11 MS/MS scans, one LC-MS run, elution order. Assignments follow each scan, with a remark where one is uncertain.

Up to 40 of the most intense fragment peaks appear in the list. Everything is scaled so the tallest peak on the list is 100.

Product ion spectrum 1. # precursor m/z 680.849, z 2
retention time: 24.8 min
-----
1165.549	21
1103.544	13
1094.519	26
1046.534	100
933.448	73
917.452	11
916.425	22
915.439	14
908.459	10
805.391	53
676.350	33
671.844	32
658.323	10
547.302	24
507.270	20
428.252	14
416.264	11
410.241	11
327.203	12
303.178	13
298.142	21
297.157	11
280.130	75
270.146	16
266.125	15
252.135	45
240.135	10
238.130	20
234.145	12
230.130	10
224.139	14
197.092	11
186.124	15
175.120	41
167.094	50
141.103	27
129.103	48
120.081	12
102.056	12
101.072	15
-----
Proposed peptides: {"[Carbamidomethyl]-EKLQEEMLQR": 0.65, "other": 0.35}
Fragment ions: 101.072 is immonium Q, 102.056 is immonium E, 175.120 is y1, 297.157 is b2-H2O, 298.142 is b2-NH3, 303.178 is y2, 410.241 is b3-H2O, 416.264 is y3, 428.252 is b3, 547.302 is y4, 671.844 is parent-H2O²⁺, 676.350 is y5, 805.391 is y6, 915.439 is y7-H2O, 916.425 is y7-NH3, 933.448 is y7, 1046.534 is y8

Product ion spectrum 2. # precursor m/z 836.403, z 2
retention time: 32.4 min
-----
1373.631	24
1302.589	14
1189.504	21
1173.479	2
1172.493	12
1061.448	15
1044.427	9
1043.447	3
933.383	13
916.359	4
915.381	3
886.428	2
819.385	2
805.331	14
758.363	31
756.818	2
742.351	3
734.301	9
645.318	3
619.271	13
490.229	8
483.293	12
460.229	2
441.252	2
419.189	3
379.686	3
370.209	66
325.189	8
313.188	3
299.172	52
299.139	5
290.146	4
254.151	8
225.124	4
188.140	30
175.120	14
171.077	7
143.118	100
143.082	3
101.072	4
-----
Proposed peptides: {"[Carbamidomethyl]-IQALQQQADEAEDR": 0.70, "other": 0.30}
Fragment ions: 101.072 is immonium Q, 143.118 is a1, 175.120 is y1, 290.146 is y2, 299.172 is b2, 313.188 is internal-QAL, 370.209 is b3, 419.189 is y3, 483.293 is b4, 490.229 is y4, 619.271 is y5, 734.301 is y6, 742.351 is y13-H2O²⁺, 805.331 is y7, 915.381 is y8-H2O, 916.359 is y8-NH3, 933.383 is y8, 1043.447 is y9-H2O, 1044.427 is y9-NH3, 1061.448 is y9, 1172.493 is y10-NH3, 1189.504 is y10, 1302.589 is y11, 1373.631 is y12

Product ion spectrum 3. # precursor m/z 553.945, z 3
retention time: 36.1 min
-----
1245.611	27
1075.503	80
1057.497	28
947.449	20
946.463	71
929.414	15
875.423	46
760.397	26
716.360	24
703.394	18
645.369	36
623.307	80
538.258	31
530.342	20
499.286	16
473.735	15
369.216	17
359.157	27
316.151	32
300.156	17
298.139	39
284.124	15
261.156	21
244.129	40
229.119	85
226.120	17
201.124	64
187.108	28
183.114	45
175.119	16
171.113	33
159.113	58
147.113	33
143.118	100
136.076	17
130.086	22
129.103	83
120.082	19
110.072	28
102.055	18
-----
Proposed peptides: {"LDSVGIEADDDRLNK": 0.99}
Fragment ions: 102.055 is immonium E, 129.103 is y1-H2O, 130.086 is y1-NH3, 143.118 is internal-GI-CO, 147.113 is y1, 159.113 is internal-SV-CO, 171.113 is internal-GI, 187.108 is internal-SV, 201.124 is a2, 229.119 is b2, 244.129 is y2-NH3, 261.156 is y2, 298.139 is b3-H2O, 300.156 is internal-GIE, 316.151 is b3, 359.157 is internal-DSVG, 473.735 is y8²⁺, 530.342 is y4, 538.258 is y9²⁺, 623.307 is y11²⁺, 645.369 is y5, 716.360 is y13²⁺, 760.397 is y6, 875.423 is y7, 946.463 is y8, 1057.497 is y9-H2O, 1075.503 is y9, 1245.611 is y11

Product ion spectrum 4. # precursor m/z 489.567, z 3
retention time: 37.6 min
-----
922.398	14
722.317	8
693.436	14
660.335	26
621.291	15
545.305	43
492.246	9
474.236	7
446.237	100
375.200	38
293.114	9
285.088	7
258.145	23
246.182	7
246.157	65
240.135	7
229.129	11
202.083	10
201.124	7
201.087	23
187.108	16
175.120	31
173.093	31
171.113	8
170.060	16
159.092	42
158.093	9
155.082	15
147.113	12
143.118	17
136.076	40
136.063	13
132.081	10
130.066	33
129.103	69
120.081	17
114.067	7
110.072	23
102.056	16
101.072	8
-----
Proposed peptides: {"AEKYEWDVAEAR": 0.99}
Fragment ions: 102.056 is immonium E, 136.076 is immonium Y, 143.118 is internal-VA-CO, 158.093 is y1-NH3, 159.092 is immonium W, 171.113 is internal-VA, 173.093 is a2, 175.120 is y1, 201.087 is b2, 229.129 is y2-NH3, 240.135 is internal-EK-H2O, 246.157 is y2, 258.145 is internal-EK, 293.114 is internal-YE, 375.200 is y3, 446.237 is y4, 474.236 is b4-H2O, 492.246 is b4, 545.305 is y5, 621.291 is b5, 660.335 is y6, 922.398 is b7

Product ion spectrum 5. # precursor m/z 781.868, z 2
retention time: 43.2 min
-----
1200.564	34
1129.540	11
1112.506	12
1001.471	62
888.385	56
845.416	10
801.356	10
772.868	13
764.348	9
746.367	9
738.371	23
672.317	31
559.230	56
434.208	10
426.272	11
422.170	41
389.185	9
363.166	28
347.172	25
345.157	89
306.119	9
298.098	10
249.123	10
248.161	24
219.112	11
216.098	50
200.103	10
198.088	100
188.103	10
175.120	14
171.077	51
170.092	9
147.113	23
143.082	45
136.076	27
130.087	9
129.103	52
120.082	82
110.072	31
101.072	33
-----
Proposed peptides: {"[Carbamidomethyl]-GTFAQLSELHC[Carbamidomethyl]DK": 0.65, "other": 0.35}
Fragment ions: 101.072 is immonium Q, 110.072 is immonium H, 120.082 is immonium F, 129.103 is y1-H2O, 130.087 is y1-NH3, 147.113 is y1, 188.103 is a2, 198.088 is b2-H2O, 200.103 is internal-AQ, 216.098 is b2, 219.112 is internal-FA, 249.123 is internal-TF, 298.098 is internal-HC[Carbamidomethyl], 345.157 is b3-H2O, 347.172 is internal-FAQ, 363.166 is b3, 422.170 is y3, 434.208 is b4, 559.230 is y4, 672.317 is y5, 772.868 is parent-H2O²⁺, 801.356 is y6, 888.385 is y7, 1001.471 is y8, 1112.506 is y9-NH3, 1129.540 is y9, 1200.564 is y10

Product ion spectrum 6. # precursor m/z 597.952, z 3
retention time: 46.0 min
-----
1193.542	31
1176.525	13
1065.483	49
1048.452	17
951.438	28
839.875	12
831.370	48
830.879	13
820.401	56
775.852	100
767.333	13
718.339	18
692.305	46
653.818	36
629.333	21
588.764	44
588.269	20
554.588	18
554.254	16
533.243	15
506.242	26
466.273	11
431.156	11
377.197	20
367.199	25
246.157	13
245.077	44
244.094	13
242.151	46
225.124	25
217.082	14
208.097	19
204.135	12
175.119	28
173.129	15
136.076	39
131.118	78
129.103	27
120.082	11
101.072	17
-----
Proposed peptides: {"LQDEIQNMKE[Carbamidomethyl]EMAR": 0.85, "other": 0.15}
Fragment ions: 101.072 is immonium Q, 175.119 is y1, 217.082 is internal-DE-CO, 225.124 is b2-NH3, 242.151 is b2, 244.094 is internal-QD, 245.077 is internal-DE, 246.157 is y2, 377.197 is y3, 506.242 is y4, 533.243 is y8²⁺, 588.269 is y9-H2O²⁺, 588.764 is y9-NH3²⁺, 653.818 is y10²⁺, 692.305 is y5, 718.339 is y11²⁺, 767.333 is y12-NH3²⁺, 775.852 is y12²⁺, 820.401 is y6, 830.879 is y13-H2O²⁺, 831.370 is y13-NH3²⁺, 839.875 is y13²⁺, 951.438 is y7, 1048.452 is y8-NH3, 1065.483 is y8, 1176.525 is y9-NH3, 1193.542 is y9

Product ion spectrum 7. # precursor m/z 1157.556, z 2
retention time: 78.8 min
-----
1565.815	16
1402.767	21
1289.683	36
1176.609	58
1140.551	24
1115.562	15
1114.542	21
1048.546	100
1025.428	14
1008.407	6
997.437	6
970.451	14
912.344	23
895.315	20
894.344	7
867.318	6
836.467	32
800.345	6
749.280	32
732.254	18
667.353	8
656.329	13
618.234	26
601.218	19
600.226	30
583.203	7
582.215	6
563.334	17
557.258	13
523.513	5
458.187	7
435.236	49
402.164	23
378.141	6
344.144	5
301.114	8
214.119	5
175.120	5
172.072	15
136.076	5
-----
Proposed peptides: {"[Carbamidomethyl]-GGETSEMYLIQPDSSVKPYR": 0.55, "other": 0.45}
Fragment ions: 136.076 is immonium Y, 172.072 is b2, 175.120 is y1, 301.114 is b3, 402.164 is b4, 435.236 is y3, 563.334 is y4, 600.226 is b6-H2O, 618.234 is b6, 749.280 is b7, 836.467 is y7, 894.344 is b8-H2O, 912.344 is b8, 997.437 is a9, 1025.428 is b9, 1048.546 is y9, 1176.609 is y10, 1289.683 is y11, 1402.767 is y12

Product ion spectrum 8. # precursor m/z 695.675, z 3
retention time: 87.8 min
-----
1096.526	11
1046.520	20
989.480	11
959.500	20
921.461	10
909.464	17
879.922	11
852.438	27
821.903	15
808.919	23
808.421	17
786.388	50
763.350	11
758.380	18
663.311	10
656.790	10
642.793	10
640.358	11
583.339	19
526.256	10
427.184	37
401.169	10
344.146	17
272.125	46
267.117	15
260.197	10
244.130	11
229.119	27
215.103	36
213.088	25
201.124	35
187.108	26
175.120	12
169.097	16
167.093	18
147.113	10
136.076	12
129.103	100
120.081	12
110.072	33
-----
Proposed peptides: {"VDIDAPDVDVHGPDWH[Carbamidomethyl]LK": 0.60, "VDIDAPDVDVHGPD[Carbamidomethyl]WHLK": 0.10, "other": 0.30}
Fragment ions, assuming the first: 110.072 is immonium H, 129.103 is y1-H2O, 147.113 is y1, 187.108 is a2, 215.103 is b2, 260.197 is y2, 344.146 is internal-DID, 427.184 is internal-PDVD, 526.256 is internal-PDVDV, 640.358 is y4, 663.311 is internal-PDVDVH, 786.388 is y13²⁺, 821.903 is y14²⁺, 852.438 is y6, 909.464 is y7, 1046.520 is y8

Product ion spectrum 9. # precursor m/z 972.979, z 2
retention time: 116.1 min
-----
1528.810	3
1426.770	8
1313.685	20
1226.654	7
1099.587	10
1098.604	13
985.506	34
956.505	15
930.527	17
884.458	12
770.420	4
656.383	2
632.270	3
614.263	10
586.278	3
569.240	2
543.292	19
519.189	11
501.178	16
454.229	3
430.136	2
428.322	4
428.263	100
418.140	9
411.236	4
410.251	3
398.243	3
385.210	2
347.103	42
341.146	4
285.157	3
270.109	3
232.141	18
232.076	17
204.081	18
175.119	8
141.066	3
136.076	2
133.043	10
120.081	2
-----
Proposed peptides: {"C[Carbamidomethyl]ADATLSQITNNIDPVGR": 0.99}
Fragment ions: 133.043 is a1, 175.119 is y1, 204.081 is a2, 232.076 is b2, 232.141 is y2, 347.103 is b3, 410.251 is y4-H2O, 411.236 is y4-NH3, 418.140 is b4, 428.263 is y4, 501.178 is b5-H2O, 519.189 is b5, 543.292 is y5, 614.263 is b6-H2O, 632.270 is b6, 770.420 is y7, 884.458 is y8, 985.506 is y9, 1098.604 is y10, 1226.654 is y11, 1313.685 is y12, 1426.770 is y13

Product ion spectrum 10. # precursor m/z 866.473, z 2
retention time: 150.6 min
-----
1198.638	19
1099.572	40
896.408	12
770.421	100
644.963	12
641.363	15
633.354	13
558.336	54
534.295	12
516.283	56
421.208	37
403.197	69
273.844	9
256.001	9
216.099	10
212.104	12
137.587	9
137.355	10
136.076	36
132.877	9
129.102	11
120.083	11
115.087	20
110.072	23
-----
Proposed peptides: {"[Carbamyl]-LYTLVLTDPDAPSRK": 0.40, "other": 0.60}
Fragment ions: 129.102 is a1, 136.076 is immonium Y, 403.197 is b3-H2O, 421.208 is b3, 516.283 is b4-H2O, 534.295 is b4, 558.336 is y5, 633.354 is b5, 770.421 is y7, 1099.572 is y10, 1198.638 is y11

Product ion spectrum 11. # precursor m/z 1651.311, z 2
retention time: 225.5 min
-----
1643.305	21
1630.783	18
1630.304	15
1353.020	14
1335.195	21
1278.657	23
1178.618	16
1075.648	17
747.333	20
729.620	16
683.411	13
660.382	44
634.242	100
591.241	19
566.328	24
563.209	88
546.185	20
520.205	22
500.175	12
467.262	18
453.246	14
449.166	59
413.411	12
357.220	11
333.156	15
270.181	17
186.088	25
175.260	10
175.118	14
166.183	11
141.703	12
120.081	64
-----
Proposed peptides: {"[Carbamyl]-AAFDDAIAELDTLSEESYKDSTLIMQLLR": 0.40, "other": 0.60}
Fragment ions: 120.081 is immonium F, 175.118 is y1, 186.088 is b2, 333.156 is b3, 449.166 is internal-AFDD, 563.209 is b5, 634.242 is b6, 660.382 is y5, 747.333 is b7

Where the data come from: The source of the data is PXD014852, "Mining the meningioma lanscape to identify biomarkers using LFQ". Sample origin: Homo sapiens. Snap-frozen tissue washed in PBS, lysed in 8 M urea with sonication, trypsin digested, C18 cleanup; 1 µg peptides on nano-LC Q Exactive, 240 min gradient, label-free DDA. Recorded for this sample: material: brain tumor tissue; clinical group: meningioma. Proteolytic enzyme: trypsin. Instrument used: Q Exactive. Fragmentation used: HCD.